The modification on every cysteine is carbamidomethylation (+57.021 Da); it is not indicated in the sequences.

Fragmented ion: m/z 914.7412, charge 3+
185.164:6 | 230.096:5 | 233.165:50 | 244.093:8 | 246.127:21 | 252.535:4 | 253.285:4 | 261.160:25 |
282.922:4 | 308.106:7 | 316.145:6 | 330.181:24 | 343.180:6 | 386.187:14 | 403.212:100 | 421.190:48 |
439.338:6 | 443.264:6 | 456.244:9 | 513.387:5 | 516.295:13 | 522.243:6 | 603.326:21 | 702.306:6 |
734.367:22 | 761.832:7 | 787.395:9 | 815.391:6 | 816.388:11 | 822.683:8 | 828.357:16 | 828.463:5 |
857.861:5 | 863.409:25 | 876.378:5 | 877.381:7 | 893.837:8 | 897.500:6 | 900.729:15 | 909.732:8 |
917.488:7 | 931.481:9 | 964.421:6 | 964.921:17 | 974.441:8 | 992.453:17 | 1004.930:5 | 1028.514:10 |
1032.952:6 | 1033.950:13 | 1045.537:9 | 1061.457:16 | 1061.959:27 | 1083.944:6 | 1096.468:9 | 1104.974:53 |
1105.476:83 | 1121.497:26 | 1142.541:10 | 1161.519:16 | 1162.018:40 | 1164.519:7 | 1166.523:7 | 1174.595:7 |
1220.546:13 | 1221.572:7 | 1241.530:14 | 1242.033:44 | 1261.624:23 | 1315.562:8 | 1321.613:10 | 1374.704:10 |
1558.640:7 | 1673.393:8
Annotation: nothing assigned
Match: unknown

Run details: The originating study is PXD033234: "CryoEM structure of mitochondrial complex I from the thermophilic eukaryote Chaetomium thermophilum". Sample: Thermochaetoides thermophila. Recorded for this sample: material: purified mitochondrial complex I. Proteolysis was carried out with trypsin. Instrument and fragmentation method: Orbitrap Fusion Lumos, HCD.